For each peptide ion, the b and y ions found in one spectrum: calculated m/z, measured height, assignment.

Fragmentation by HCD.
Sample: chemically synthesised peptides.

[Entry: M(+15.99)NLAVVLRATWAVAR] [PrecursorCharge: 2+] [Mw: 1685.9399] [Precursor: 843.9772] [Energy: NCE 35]
Product m/z,intensity (%),Annotation
175.119,100,y1
246.156,6,y2
262.086,15,b2
345.224,4,y3
375.170,15,b3
416.262,6,y4
446.207,6,b4
545.275,5,b5
602.341,7,y5
656.896,7,y12(2+)
703.389,7,y6
770.460,28,y14(2+)
774.426,19,y7
END

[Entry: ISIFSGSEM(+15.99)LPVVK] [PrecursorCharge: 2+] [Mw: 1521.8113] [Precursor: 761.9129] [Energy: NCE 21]
Product m/z,intensity (%),Annotation
147.113,60,y1
201.123,41,b2
246.181,21,y2
314.207,32,b3
442.302,92,y4
461.276,20,b4
555.386,18,y5
605.313,75,y11(2+)
661.855,70,y12(2+)
705.371,18,y13(2+)
918.496,49,y8
975.518,89,y9
1062.550,100,y10
1081.523,35,b10
1209.618,73,y11
1376.713,33,b13
1409.734,17,y13
END

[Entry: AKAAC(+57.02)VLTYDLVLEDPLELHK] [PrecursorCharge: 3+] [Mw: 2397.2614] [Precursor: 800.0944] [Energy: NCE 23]
Product m/z,intensity (%),Annotation
147.113,21,y1
271.176,4,b3
284.172,17,y2
342.214,6,b4
368.721,61,y6(2+)
397.256,11,y3
426.235,8,y7(2+)
490.756,8,y8(2+)
502.244,7,b5
526.298,7,y4
547.298,64,y9(2+)
596.832,20,y10(2+)
601.313,13,b6
603.813,37,b11(2+)
653.347,40,b12(2+)
709.889,14,b13(2+)
710.888,4,y12(2+)
714.397,14,b7
736.435,78,y6
774.411,12,b14(2+)
792.419,4,y13(2+)
815.444,10,b8
831.924,27,b15(2+)
842.943,3,y14(2+)
851.462,61,y7
899.485,10,y15(2+)
949.019,5,y16(2+)
978.508,6,b9
980.505,80,y8
1001.514,7,b18(2+)
1029.035,6,y17(2+)
1058.056,3,b19(2+)
1064.553,8,y18(2+)
1093.589,100,y9
1100.072,33,y19(2+)
1126.585,19,b20(2+)
1192.657,17,y10
1206.619,40,b11
1305.687,30,b12
1418.771,6,b13
1547.814,3,b14
1662.841,10,b15
END

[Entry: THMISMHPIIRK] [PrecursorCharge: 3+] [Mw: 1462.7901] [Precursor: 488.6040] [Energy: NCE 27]
Product m/z,intensity (%),Annotation
147.113,3,y1
239.114,55,b2
303.214,2,y2
313.721,54,y5(2+)
370.154,16,b3
382.250,10,y6(2+)
416.298,10,y3
419.689,21,b7(2+)
447.771,2,y7(2+)
491.287,17,y8(2+)
524.757,1,b9(2+)
529.382,9,y4
547.829,26,y9(2+)
570.270,7,b5
613.349,100,y10(2+)
626.435,93,y5
681.878,3,y11(2+)
701.311,16,b6
763.494,6,y6
838.370,6,b7
894.534,1,y7
981.566,5,y8
1094.650,1,y9
END

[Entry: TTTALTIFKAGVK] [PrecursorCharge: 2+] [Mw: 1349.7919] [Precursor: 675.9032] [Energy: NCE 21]
Product m/z,intensity (%),Annotation
147.113,19,y1
203.103,21,b2
303.203,8,y3
374.240,17,y4
375.187,26,b4
488.271,21,b5
502.335,13,y5
524.332,19,y10(2+)
553.316,5,b11(2+)
574.856,75,y11(2+)
589.319,6,b6
625.379,8,y12(2+)
649.403,42,y6
762.487,38,y7
863.535,100,y8
976.619,34,y9
1047.656,19,y10
1148.704,28,y11
1204.694,8,b12
END

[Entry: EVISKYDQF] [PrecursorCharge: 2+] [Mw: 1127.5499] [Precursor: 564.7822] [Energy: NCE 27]
Product m/z,intensity (%),Annotation
166.086,58,y1
229.118,41,b2
294.145,8,y2
342.202,3,b3
450.727,6,y7(2+)
572.235,4,y4
700.330,21,y5
787.362,90,y6
835.420,5,b7
900.446,100,y7
963.478,9,b8
END

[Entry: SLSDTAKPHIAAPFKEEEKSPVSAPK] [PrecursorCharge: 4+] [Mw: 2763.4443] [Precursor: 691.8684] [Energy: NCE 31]
Product m/z,intensity (%),Annotation
147.113,3,y1
201.123,52,b2
244.166,34,y2
288.155,6,b3
299.682,1,y6(2+)
315.203,4,y3
402.235,5,y4
403.182,2,b4
407.245,1,y8(2+)
469.241,10,b9(2+)
471.766,1,y9(2+)
504.230,2,b5
524.947,3,y14(3+)
525.783,3,b10(2+)
536.288,2,y10(2+)
548.626,1,y15(3+)
561.301,4,b11(2+)
575.267,1,b6
596.820,4,b12(2+)
598.356,9,y6
600.809,4,y11(2+)
610.000,2,y17(3+)
645.346,1,b13(2+)
651.330,1,b18(3+)
655.686,2,y18(3+)
664.856,4,y12(2+)
685.388,12,y7
688.037,7,y19(3+)
694.029,1,b19(3+)
718.880,1,b14(2+)
723.039,1,b20(3+)
730.735,4,y20(3+)
738.391,3,y13(2+)
754.414,6,y21(3+)
786.917,19,y14(2+)
788.097,11,y22(3+)
813.483,5,y8
822.436,9,y15(2+)
826.439,14,y23(3+)
841.103,2,b24(3+)
847.449,1,b16(2+)
855.450,100,y24(3+)
857.954,19,y16(2+)
893.145,2,y25(3+)
911.970,1,b17(2+)
914.496,7,y17(2+)
937.474,4,b9
942.525,4,y9
976.492,1,b18(2+)
983.026,2,y18(2+)
1031.552,26,y19(2+)
1071.568,3,y10
1095.599,1,y20(2+)
1192.632,1,b12
1200.611,4,y11
1475.774,1,y13
1572.827,2,y14
END

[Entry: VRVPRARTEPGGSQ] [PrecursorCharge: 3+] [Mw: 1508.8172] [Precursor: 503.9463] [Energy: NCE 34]
Product m/z,intensity (%),Annotation
147.076,100,y1
234.108,37,y2
256.177,10,b2
291.130,3,y3
304.703,15,b5(2+)
348.151,2,y4
355.245,4,b3
418.272,8,b7(2+)
445.204,47,y5
468.796,3,b8(2+)
533.317,27,b9(2+)
578.297,5,y11(2+)
610.355,11,b11(2+)
627.831,22,y12(2+)
638.865,34,b12(2+)
679.436,2,b6
682.381,17,b13(2+)
902.433,4,y9
END